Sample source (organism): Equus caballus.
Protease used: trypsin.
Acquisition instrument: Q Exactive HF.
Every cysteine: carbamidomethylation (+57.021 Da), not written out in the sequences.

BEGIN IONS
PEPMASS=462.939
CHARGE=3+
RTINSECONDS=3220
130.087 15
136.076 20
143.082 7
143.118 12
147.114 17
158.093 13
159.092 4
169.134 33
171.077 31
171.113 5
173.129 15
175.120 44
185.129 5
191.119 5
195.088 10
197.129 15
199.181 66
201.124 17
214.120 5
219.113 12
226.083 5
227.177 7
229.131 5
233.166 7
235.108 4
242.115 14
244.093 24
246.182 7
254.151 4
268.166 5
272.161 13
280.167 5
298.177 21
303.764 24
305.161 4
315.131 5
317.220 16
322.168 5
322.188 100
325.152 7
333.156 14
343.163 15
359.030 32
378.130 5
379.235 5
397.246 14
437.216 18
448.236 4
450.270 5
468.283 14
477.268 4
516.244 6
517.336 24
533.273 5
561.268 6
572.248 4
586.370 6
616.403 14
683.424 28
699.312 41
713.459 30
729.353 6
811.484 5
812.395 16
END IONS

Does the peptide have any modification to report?
Nope.

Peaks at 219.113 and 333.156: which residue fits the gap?
Gap 114.043: asparagine (N), residue mass 114.043.

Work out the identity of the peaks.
[(147.114, "y1"), (246.182, "y2"), (317.220, "y3"), (517.336, "y5"), (616.403, "y6"), (713.459, "y7"), (219.113, "b2"), (333.156, "b3"), (561.268, "b5"), (130.087, "y1-NH3"), (191.119, "a2"), (305.161, "a3"), (533.273, "a5")]

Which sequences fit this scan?
FANEVIPVTVAVK
Confidence: 99%

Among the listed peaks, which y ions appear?
y1, y2, y3, y5, y6 and y7.

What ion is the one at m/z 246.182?
m/z 246.182, ion y2, the last 2 residues (VK), charge 1+.

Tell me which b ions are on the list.
b2, b3 and b5.